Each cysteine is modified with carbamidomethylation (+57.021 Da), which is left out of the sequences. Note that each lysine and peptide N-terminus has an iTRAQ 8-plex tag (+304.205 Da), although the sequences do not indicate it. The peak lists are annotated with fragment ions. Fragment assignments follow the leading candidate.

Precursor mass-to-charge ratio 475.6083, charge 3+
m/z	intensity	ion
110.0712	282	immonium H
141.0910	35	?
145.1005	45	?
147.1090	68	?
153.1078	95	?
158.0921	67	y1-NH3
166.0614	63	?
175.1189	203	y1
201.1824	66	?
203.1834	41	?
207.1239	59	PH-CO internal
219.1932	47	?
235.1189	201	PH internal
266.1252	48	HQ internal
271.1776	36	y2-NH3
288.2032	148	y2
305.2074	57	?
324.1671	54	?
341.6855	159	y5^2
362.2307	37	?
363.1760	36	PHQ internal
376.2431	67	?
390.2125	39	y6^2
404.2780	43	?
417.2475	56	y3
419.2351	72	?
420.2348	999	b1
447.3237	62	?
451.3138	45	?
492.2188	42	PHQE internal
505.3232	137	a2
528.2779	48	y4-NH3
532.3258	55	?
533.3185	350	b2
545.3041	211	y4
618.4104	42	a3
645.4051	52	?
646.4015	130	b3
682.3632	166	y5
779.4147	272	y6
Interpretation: DLLPHQELR
Chance of being right: 0.99
Next best: nothing close
Molecular formula: C56[13C]7H105N18[15N]O18; Monoisotopic mass: 1423.8090 Da; Precursor mass error: -4.2 ppm; Matched intensity: 79%; Bonds covered: 8 of 8; Organism: Capra hircus; Measured neutral mass: 1423.803 Da

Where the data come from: This one is from Capra hircus. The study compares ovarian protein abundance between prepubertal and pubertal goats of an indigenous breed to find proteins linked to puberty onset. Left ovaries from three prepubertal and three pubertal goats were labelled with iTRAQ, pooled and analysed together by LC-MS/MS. Sample conditions: strain: Anhui white goat; material: ovary; itraq mix: prepubertal and pubertal ovaries. Digestion enzyme: trypsin. Data were collected on Q Exactive HF.